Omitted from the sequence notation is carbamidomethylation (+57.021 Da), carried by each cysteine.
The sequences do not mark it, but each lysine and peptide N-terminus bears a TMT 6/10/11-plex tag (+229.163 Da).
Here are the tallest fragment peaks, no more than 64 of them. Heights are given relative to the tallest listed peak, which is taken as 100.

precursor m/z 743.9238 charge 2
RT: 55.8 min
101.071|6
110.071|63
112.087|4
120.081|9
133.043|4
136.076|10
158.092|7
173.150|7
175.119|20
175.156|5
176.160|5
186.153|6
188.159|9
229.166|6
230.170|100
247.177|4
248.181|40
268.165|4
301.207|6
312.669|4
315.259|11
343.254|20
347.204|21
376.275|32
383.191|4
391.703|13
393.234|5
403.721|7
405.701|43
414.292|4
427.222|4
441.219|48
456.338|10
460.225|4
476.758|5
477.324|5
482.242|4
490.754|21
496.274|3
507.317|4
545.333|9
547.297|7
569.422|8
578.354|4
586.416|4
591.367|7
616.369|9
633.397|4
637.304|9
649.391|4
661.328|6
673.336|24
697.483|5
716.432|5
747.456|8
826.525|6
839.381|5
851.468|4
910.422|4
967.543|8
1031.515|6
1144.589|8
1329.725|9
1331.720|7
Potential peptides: {"LLLQEAQDTAR": "very strong"}
Modifications: only the fixed ones
Explained intensity: 31%
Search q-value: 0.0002
Protein: TRIO and F-actin binding protein b (triobpb, A0A669BJW1)
Protein positions: 323-333
Taxon: Oreochromis niloticus
Residues the ladder does not order: A6-D8, T9-A10
Fragment matches:
101.071|6 [immonium Q]
110.071|63 [n/a]
112.087|4 [immonium R-17]
120.081|9 [n/a]
133.043|4 [n/a]
136.076|10 [n/a]
158.092|7 [y1-17]
173.150|7 [n/a]
175.119|20 [y1]
175.156|5 [n/a]
176.160|5 [n/a]
186.153|6 [n/a]
188.159|9 [n/a]
229.166|6 [n/a]
230.170|100 [whole tag]
247.177|4 [n/a]
248.181|40 [n/a]
268.165|4 [n/a]
301.207|6 [n/a]
312.669|4 [n/a]
315.259|11 [a1]
343.254|20 [b1]
347.204|21 [y3]
376.275|32 [n/a]
383.191|4 [n/a]
391.703|13 [n/a]
393.234|5 [n/a]
403.721|7 [n/a]
405.701|43 [n/a]
414.292|4 [n/a]
427.222|4 [n/a]
441.219|48 [n/a]
456.338|10 [b2]
460.225|4 [n/a]
476.758|5 [n/a]
477.324|5 [n/a]
482.242|4 [n/a]
490.754|21 [n/a]
496.274|3 [n/a]
507.317|4 [n/a]
545.333|9 [n/a]
547.297|7 [n/a]
569.422|8 [b3]
578.354|4 [n/a]
586.416|4 [n/a]
591.367|7 [n/a]
616.369|9 [n/a]
633.397|4 [n/a]
637.304|9 [n/a]
649.391|4 [n/a]
661.328|6 [y6]
673.336|24 [n/a]
697.483|5 [b4]
716.432|5 [n/a]
747.456|8 [n/a]
826.525|6 [b5]
839.381|5 [n/a]
851.468|4 [n/a]
910.422|4 [n/a]
967.543|8 [n/a]
1031.515|6 [y9]
1144.589|8 [y10]
1329.725|9 [n/a]
1331.720|7 [n/a]
Looks chimeric with: DDVNHAVLAVGYGVNTK (3+, m/z 744.08): 376.275 y1 | 460.225 b2 | 477.324 y2 | 591.367 y3 | 673.336 b4 | 747.456 y5 | 967.543 y7

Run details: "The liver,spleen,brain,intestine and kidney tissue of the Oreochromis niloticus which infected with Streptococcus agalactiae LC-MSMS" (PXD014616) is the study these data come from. The sample was obtained from Oreochromis niloticus niloticus. Conditions of this sample: fraction: 10. Proteolysis: trypsin. Instrument and fragmentation method: Q Exactive, HCD.